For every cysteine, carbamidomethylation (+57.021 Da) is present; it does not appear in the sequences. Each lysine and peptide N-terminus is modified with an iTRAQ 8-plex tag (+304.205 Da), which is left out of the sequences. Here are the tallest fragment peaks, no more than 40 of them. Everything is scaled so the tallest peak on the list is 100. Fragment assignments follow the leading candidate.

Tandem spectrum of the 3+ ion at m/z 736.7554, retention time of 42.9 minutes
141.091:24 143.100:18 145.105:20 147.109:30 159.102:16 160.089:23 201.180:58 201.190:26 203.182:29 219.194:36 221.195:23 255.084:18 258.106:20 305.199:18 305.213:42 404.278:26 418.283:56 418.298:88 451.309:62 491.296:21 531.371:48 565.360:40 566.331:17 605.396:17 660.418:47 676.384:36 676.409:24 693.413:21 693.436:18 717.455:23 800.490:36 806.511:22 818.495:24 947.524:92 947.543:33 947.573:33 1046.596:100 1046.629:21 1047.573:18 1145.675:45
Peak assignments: 565.360 is y(2) +NK, 693.413 is y(3) +Q, 806.511 is y(4) +I, 418.298 is b(1) +I, 531.371 is b(2) +I, 660.418 is b(3) +E, 717.455 is b(4) +G, 818.495 is b(5) +T, 947.543 is b(6) +E, 1046.596 is b(7) +V, 1145.675 is b(8) +V, 676.384 is y(3)-NH3, 800.490 is b(5)-H2O, 305.213 is whole tag
Sequence: IIEGTEVVQEIQNK
Assignment confidence: almost certain
Elemental formula: C83[13C]14H166N24[15N]2O31
Precursor error: -8.1 ppm
Bonds covered: 11 of 13
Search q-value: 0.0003
From protein: Phosphoinositide 3-kinase regulatory subunit 4 (Pik3r4, Q8VD65)
Species: Mus musculus

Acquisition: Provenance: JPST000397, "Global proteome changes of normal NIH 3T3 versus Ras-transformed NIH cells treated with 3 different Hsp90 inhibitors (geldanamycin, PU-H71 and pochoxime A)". Taxonomy: Mus musculus. The sample: material: cultured fibroblast cells; time: 24 h treatment; medium: DMEM with 10% fetal bovine serum; mixed in run: normal NIH-3T3 and Ras-transformed NIH-3T3 cells treated with vehicle (DMSO), geldanamycin, PU-H71 or pochoxime A. The digest was prepared with trypsin. Instrument for these spectra: TripleTOF 5600.